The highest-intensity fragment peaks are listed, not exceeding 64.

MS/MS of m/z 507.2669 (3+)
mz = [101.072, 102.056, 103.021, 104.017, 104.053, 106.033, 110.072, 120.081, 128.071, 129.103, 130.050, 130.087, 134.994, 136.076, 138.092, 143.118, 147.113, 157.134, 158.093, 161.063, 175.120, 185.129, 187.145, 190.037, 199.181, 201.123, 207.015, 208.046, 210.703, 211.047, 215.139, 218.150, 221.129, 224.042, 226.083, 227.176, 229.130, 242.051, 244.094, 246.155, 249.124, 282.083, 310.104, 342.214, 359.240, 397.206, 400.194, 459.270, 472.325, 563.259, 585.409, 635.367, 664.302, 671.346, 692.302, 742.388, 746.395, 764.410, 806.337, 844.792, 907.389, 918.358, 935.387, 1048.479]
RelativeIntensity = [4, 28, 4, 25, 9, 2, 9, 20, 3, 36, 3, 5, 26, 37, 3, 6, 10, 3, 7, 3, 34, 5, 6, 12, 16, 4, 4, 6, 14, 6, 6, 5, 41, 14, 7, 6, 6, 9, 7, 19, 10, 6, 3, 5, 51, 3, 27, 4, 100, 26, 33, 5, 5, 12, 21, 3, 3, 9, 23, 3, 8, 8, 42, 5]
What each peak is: 102.056 -> imm E; 136.076 -> imm Y; 157.134 -> IA-CO internal; 158.093 -> y1-NH3; 175.120 -> y1; 185.129 -> IA internal; 199.181 -> LL-CO internal; 226.083 -> NE-H2O internal; 227.176 -> LL internal; 229.130 -> y2-NH3; 244.094 -> NE internal; 246.155 -> y2; 342.214 -> y3-NH3; 359.240 -> y3; 400.194 -> b3; 472.325 -> y4; 563.259 -> b4; 585.409 -> y5; 664.302 -> a5; 692.302 -> b5; 806.337 -> b6; 907.389 -> a7; 918.358 -> b7-NH3; 935.387 -> b7; 1048.479 -> b8
Call: RNEYENELLIAR
Confidence in the match: very strong
PTMs: none; Elemental formula: C65H106N20O22; Theoretical neutral mass: 1518.7791 Da; Mass error: -0.1 ppm; Intensity explained: 60%; Cleavages seen: 9 of 11; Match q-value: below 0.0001; From protein: Phosphoserine phosphatase RsbP (rsbP, O07014); Location: 112-123; Organism: Bacillus subtilis; Residues whose order the peaks leave open: R1-E3

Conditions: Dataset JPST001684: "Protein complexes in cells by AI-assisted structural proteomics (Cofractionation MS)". Sample species: Bacillus subtilis subsp. subtilis str. 168. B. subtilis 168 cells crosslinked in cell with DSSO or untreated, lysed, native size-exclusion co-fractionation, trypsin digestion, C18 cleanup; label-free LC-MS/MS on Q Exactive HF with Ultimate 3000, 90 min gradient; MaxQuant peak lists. Conditions of this sample: strain: 168. Proteins were digested with trypsin.